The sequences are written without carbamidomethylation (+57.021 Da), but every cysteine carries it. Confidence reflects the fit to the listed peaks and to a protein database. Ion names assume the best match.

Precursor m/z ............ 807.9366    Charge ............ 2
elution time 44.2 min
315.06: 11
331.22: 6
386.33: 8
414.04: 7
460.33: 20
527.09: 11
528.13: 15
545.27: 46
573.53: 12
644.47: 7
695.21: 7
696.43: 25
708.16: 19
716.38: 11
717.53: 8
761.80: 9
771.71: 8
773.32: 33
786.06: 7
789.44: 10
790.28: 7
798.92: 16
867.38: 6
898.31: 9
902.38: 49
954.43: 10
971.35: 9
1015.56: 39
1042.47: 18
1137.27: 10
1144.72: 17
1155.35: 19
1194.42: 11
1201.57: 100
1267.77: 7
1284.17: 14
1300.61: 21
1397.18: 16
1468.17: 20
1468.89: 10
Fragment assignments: y3 +LAK 331.22, y4 +E 460.33, y5 +L 573.53, y6 +A 644.47, y7 +E 773.32, y8 +E 902.38, y9 +L 1015.56, y10 +E 1144.72, y11 +G 1201.57, y12 +V 1300.61, y13(2+) +N 708.16, b3 +VTN 315.06, b4 +V 414.04, b9 971.35, b10 +A 1042.47, b11 +L 1155.35, b14 +ELA 1468.89, b7-18 695.21, b7-17 696.43, b9-17 954.43, b12-17 1267.77, a4 386.33, prec-18(2+) 798.92
Assignment: VTNVGELEEALELAK [almost certain, 99%]
Modifications: none
Elemental formula: C70H119N17O26
Error: +4.6 ppm
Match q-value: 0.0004
Residues the ladder does not order: V1-T2, L13-A14

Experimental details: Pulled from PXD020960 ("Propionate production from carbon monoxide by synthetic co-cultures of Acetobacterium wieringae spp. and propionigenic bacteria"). The study covers Acetobacterium wieringae and Anaerotignum neopropionicum DSM 3847. The study asks how a synthetic co-culture of the carboxydotrophic acetogen Acetobacterium wieringae strain JM and the propionigenic Anaerotignum neopropionicum converts carbon monoxide into propionate. Co-cultures grown on CO with acetate were sampled for proteomics at the acetogenic phase (day 4) and at later propionigenic phases (days 11 and 15); gel lanes were cut into slices and measured separately. Conditions of this sample: strain: Acetobacterium wieringae strain JM + Anaerotignum neopropionicum DSM 3847; material: cell pellet; treatment: carbon monoxide with 20 mM acetate; medium: basal medium with 1 mM formate, 0.1 g/L yeast extract, 20 mM acetate, CO/N2/CO2 (50:30:20) headspace; time: day 15; extract: SDS lysate, in-gel trypsin digest; fraction: gel slice 1. Protease: trypsin. Peptides were fragmented with CID and the spectra were recorded on LTQ Orbitrap. MS2 resolution: low (0.5 m/z tolerance).